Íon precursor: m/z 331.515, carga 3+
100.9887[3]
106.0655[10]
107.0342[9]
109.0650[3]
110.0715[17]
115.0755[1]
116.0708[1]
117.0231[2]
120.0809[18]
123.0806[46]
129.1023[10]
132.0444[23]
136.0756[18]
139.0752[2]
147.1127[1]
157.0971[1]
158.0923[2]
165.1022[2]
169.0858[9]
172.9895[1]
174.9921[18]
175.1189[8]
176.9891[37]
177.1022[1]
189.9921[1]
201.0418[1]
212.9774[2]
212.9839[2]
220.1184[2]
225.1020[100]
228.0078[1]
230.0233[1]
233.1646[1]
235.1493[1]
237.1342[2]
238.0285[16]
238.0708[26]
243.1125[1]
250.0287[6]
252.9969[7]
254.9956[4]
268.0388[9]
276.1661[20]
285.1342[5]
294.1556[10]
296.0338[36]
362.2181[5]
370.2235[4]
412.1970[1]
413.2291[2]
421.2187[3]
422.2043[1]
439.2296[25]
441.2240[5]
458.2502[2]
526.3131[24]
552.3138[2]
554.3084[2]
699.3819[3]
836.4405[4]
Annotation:
110.0715: imm(H)
120.0809: imm(F)
129.1023: a2
136.0756: imm(Y)
157.0971: b2
158.0923: y1-NH3
175.1189: y1
220.1184: y3²⁺
276.1661: y2
294.1556: b3
413.2291: a4
421.2187: y3-H2O
422.2043: y3-NH3
439.2296: y3
441.2240: b4
526.3131: a5
552.3138: y4
554.3084: b5
699.3819: y5
836.4405: y6
Peptide candidates:
* GVHFIYTR 99%
Mods: none | Chemical formula: C47H69N13O11 | Monoisotopic mass: 991.5240 Da | Share of listed intensity explained: 31% | Bonds covered: 6 of 7 | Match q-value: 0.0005 | Protein match: Heterogeneous nuclear ribonucleoprotein F (HNRNPF, P52597) | Protein positions: 42-49 | Organism: Homo sapiens | Order not fixed by the main ion series: G1-V2

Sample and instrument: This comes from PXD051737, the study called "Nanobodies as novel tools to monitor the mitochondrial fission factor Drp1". Organism of origin: Homo sapiens. Sample details: strain: U2OS; material: cell lysate pull-down (bound fraction); extract: nanotrap immunoprecipitation. The protease used was trypsin. The mass spectrometer was Q Exactive HF. Multiply charged fragments may be listed at their singly charged m/z, since the data were charge-deconvoluted.